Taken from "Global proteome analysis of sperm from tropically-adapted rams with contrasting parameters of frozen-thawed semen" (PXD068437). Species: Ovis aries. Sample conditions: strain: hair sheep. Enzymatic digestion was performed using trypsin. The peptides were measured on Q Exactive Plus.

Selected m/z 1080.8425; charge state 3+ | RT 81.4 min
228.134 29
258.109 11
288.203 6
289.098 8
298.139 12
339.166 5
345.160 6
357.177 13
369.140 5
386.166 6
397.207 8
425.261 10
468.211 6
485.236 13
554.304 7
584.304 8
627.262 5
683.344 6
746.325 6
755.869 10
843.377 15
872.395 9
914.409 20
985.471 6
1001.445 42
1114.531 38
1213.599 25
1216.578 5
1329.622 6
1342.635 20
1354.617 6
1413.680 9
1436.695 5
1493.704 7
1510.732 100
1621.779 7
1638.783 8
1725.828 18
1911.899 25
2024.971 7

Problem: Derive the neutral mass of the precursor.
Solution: That works out to 3239.506 Da: (m/z − 1.00728) × 3.

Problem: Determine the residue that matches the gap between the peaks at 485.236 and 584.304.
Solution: The gap amounts to 99.068; the matching residue is valine (V) at residue mass 99.068.

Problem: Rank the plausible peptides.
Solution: VQEQVC[Carbamidomethyl]GALC[Carbamidomethyl]ALGESQPAEVLSAC[Carbamidomethyl]EEHLR
Confidence: 99%

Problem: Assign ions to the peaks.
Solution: b(2) at 228.134; internal-QE at 258.109; y(2) at 288.203; internal-C[Carbamidomethyl]GA at 289.098; internal-PAE at 298.139; b(3)-H2O at 339.166; internal-ALC[Carbamidomethyl] at 345.160; b(3) at 357.177; internal-QEQ at 386.166; internal-PAEV at 397.207; y(3) at 425.261; b(4)-NH3 at 468.211; b(4) at 485.236; y(4) at 554.304; b(5) at 584.304; y(5) at 683.344; y(13)(2+) at 755.869; y(6) at 843.377; b(8) at 872.395; y(7) at 914.409; b(9) at 985.471; y(8) at 1001.445; y(9) at 1114.531; y(10) at 1213.599; b(12) at 1329.622; y(11) at 1342.635; y(12) at 1413.680; y(13)-NH3 at 1493.704; y(13) at 1510.732; y(14) at 1638.783; y(15) at 1725.828; y(17) at 1911.899; y(18) at 2024.971